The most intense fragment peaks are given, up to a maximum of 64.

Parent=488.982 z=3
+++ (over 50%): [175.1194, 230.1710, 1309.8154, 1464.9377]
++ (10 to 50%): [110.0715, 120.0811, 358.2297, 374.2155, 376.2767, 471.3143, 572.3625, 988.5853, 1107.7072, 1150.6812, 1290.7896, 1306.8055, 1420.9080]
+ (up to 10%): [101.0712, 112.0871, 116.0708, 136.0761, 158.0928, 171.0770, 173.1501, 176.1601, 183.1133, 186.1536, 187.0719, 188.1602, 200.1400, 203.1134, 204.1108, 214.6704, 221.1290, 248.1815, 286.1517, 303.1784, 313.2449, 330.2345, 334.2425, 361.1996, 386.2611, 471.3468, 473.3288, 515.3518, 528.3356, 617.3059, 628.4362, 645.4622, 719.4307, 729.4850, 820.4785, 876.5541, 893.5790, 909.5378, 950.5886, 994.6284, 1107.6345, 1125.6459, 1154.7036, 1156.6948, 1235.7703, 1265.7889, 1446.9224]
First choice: [TMT6plex]-QLTFTLK[TMT6plex]R, 0.99
Modifications: a TMT 6/10/11-plex tag on the N-terminus and a TMT 6/10/11-plex tag on K7
Molecular formula: C62[13C]8H119N15[15N]2O16
Intensity explained: 53%
Backbone bonds with an ion: 6 of 7
Protein match: Nucleolar protein 10 (NOL10, Q9BSC4)
Organism: Homo sapiens
Neutral mass: 1463.924 Da
Fragment matches:
| m/z | ion |
|---|---|
| 175.12 | y1+ |
| 645.46 | y3+ |
| 893.58 | y5+ |
| 994.63 | y6+ |
| 1107.71 | y7+ |
| 358.23 | b1+ |
| 471.31 | b2+ |
| 572.36 | b3+ |
| 719.43 | b4+ |
| 820.48 | b5+ |
| 158.09 | y1-NH3+ |
| 515.35 | y2-NH3+ |
| 628.44 | y3-NH3+ |
| 729.49 | y4-NH3+ |
| 876.55 | y5-NH3+ |
| 330.23 | a1+ |
| 1464.94 | precursor+ |
| 101.07 | imm Q |
| 112.09 | imm R-NH3 |
| 120.08 | imm F |
| 230.17 | whole tag |

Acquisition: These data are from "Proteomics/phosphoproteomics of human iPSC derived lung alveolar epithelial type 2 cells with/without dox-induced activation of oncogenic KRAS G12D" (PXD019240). Origin (species): Homo sapiens. Experimental condition: strain: iPSC line with NKX2-1 GFP and SFTPC tdTomato reporters; material: iPSC-derived alveolar epithelial type 2 cells; genotype: doxycycline-inducible KRAS G12D in AAVS1; extract: whole proteome; tmt mix: doxycycline vs vehicle. Proteins were cut into peptides with trypsin. Instrument | Q Exactive HF-X. Charge deconvolution was applied to those fragments whose charge was readable.